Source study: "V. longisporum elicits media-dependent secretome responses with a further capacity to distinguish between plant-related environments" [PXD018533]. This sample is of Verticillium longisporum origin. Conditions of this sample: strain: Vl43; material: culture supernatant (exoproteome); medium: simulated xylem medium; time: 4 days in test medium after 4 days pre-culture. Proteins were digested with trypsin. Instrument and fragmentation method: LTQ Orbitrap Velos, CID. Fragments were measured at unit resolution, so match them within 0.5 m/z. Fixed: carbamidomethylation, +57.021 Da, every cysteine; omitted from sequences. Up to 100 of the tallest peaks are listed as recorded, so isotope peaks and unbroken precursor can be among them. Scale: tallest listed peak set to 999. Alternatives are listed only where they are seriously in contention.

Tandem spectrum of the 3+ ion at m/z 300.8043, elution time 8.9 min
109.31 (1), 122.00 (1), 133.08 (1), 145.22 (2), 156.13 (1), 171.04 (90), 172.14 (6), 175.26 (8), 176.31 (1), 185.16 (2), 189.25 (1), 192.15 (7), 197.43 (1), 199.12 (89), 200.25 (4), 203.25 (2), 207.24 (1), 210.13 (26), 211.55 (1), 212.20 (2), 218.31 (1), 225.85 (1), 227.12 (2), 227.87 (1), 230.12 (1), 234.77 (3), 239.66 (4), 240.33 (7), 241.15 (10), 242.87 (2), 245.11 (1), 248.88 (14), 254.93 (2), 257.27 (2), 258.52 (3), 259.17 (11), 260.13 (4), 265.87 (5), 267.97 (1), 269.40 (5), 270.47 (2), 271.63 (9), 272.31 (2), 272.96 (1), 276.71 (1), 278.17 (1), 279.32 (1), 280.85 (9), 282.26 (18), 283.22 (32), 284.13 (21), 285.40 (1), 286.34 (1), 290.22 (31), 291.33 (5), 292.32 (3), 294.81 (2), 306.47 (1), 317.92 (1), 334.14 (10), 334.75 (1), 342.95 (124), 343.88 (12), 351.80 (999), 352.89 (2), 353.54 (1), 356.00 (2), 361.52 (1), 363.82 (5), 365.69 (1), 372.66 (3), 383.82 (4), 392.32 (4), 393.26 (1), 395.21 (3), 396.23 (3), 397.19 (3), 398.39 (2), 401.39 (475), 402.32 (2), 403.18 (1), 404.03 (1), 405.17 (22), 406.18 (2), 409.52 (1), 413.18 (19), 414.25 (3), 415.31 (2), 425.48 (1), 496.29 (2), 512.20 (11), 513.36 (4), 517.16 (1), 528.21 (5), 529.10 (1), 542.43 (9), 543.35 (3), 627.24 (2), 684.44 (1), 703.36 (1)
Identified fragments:
- a2+, 171.04
- b2+, 199.12
- y2+, 290.22
- y5-H2O++, 342.95
- y5++, 351.80
- y6++, 401.39
- y3+, 405.17
- y3+ isotope, 406.18
Interpretation: VVCHDDR
Reliability: high, 99%
Modifications: only the fixed ones
Chemical formula: C35H57N13O13S
Calculated mass: 899.3920 Da
Mass error: -1.0 ppm
Explained intensity: 83%
Cleavages seen: 4 of 6
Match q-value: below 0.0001
Measured neutral mass: 899.391 Da